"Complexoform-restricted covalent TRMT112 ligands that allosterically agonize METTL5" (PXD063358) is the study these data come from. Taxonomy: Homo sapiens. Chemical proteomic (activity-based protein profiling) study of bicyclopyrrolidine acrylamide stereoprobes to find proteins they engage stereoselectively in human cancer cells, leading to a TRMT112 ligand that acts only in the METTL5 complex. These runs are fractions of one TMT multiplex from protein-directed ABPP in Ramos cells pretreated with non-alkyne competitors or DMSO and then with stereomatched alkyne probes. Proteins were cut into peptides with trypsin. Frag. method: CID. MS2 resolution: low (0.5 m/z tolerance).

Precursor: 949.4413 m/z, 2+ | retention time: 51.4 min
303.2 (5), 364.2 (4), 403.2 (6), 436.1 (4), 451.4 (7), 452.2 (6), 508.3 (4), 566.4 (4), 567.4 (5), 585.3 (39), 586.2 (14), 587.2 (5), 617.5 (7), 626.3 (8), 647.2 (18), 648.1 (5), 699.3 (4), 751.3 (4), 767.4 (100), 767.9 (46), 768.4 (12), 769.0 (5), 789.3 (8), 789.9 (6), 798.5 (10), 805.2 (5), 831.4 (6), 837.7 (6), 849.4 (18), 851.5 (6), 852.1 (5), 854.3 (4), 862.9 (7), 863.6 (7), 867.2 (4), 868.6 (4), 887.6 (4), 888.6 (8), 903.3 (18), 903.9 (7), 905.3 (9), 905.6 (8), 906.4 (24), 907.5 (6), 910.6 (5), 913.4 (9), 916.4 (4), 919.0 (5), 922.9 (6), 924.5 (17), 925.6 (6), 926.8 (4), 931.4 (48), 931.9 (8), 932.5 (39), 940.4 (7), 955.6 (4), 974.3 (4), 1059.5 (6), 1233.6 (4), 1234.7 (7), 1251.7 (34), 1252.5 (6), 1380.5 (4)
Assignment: [+42.0106]-MESQEPTESSQNGK[+304.2071] (prob. 99%)
Elemental formula: C70[13C]7H125N19[15N]2O32S
Calculated monoisotopic mass: 1896.8696 Da
Matched intensity: 25%
Observed mass: 1896.868 Da
Marked peaks: [(1251.7, "y9"), (906.4, "y6-H2O"), (647.2, "b5"), (924.5, "y6"), (798.5, "y12++"), (789.3, "y12-H2O++"), (626.3, "y9++"), (862.9, "y13++"), (940.4, "prec-H2O++"), (451.4, "y1"), (1234.7, "y9-NH3"), (925.6, "y6 isotope"), (1252.5, "y9 isotope"), (303.2, "b2"), (648.1, "b5 isotope"), (974.3, "b8"), (508.3, "y2"), (1233.6, "y9-H2O")]